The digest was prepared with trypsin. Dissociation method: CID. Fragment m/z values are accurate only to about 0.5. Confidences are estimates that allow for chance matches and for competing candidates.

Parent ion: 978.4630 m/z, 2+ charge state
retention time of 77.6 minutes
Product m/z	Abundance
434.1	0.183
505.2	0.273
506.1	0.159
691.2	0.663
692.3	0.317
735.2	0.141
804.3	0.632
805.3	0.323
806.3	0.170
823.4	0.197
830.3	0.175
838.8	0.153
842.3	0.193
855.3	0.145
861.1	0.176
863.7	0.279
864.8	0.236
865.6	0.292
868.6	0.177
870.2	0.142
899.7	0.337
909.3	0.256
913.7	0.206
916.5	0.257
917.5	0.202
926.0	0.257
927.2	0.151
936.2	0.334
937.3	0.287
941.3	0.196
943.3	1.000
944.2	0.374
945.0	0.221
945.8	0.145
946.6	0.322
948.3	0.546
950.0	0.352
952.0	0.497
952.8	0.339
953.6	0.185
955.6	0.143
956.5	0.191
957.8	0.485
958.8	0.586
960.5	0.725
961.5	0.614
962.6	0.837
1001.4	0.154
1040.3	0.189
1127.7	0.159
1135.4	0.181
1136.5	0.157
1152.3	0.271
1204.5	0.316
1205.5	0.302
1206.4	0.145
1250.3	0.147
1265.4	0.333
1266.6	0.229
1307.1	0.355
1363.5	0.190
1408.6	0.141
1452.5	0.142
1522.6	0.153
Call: [Carbamidomethyl]-SSTTNGFDDGIIWATWK
ID confidence: weak
Neutral mass: 1954.911 Da
What each peak is: 691.2 [y5] | 804.3 [y6] | 1265.4 [b12] | 805.3 [y6 isotope] | 692.3 [y5 isotope] | 1204.5 [y10] | 1205.5 [y10 isotope] | 505.2 [y4] | 1152.3 [b11] | 1266.6 [b12 isotope] | 434.1 [y3 or b4] | 1135.4 [b11-NH3] | 1136.5 [b11-NH3 isotope] | 1522.6 [y13 or b14] | 735.2 [b7-NH3] | 1408.6 [y12]